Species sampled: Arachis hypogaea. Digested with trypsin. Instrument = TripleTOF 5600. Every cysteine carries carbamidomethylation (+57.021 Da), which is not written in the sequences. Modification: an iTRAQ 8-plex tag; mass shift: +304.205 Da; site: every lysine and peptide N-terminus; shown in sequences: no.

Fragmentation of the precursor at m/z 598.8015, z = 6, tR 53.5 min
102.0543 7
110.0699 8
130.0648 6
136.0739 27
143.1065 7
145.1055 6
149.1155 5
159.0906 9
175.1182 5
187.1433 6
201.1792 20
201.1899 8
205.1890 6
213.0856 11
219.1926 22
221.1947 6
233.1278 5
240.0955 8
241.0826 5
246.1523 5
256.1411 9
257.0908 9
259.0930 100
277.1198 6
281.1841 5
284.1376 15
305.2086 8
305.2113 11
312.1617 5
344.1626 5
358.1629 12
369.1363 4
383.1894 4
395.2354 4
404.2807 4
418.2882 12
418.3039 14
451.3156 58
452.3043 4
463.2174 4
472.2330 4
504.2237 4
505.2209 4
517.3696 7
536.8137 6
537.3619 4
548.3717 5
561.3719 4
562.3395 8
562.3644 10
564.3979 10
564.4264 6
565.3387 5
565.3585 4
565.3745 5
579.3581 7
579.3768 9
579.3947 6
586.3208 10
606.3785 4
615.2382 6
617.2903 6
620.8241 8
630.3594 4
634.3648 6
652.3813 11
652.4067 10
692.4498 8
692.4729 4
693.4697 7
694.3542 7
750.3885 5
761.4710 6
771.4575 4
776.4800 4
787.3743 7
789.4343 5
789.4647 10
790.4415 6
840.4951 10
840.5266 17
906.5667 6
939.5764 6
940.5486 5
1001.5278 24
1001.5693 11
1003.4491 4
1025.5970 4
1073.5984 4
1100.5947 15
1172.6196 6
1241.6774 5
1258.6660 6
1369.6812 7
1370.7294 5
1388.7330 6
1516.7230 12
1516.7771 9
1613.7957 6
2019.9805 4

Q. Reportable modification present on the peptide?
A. No, none.

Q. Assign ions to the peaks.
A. 451.3156 [y1 +K] | 579.3768 [y2 +Q] | 692.4498 [y3 +L] | 418.3039 [b1 +I] | 565.3585 [b2 +F] | 652.4067 [b3 +S] | 789.4647 [b4 +H] | 395.2354 [b4++] | 1001.5278 [b6 +PD] | 1100.5947 [b7 +V] | 586.3208 [b8++ +A] | 1258.6660 [b9 +S] | 694.3542 [b10++ +E] | 1516.7771 [b11 +E] | 1613.7957 [b12 +P] | 2019.9805 [b15 +WYG] | 562.3395 [y2-NH3] | 771.4575 [b4-H2O] | 620.8241 [b9-H2O++] | 1369.6812 [b10-H2O] | 537.3619 [a2] | 383.1894 [int PDVA] | 463.2174 [int YGIE] | 504.2237 [int PWYG] | 102.0543 [Imm-E] | 110.0699 [Imm-H] | 136.0739 [Imm-Y] | 159.0906 [Imm-W] | 305.2113 [tag ion]

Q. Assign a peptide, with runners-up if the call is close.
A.
1. IFSHPDVASEEPWYGIEQEYTLLQK - 99%

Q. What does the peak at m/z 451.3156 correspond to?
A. mz=451.3156; ion=y1; description=the last residue (K), charge 1+

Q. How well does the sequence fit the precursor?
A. m/z calculated: 598.8147. Resulting error: -22.0 ppm.

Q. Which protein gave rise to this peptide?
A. Glutamine synthetase (Ahy_A05g022752, A0A445D1F4), residues 114 to 138; number of other genes with the same peptide: 2.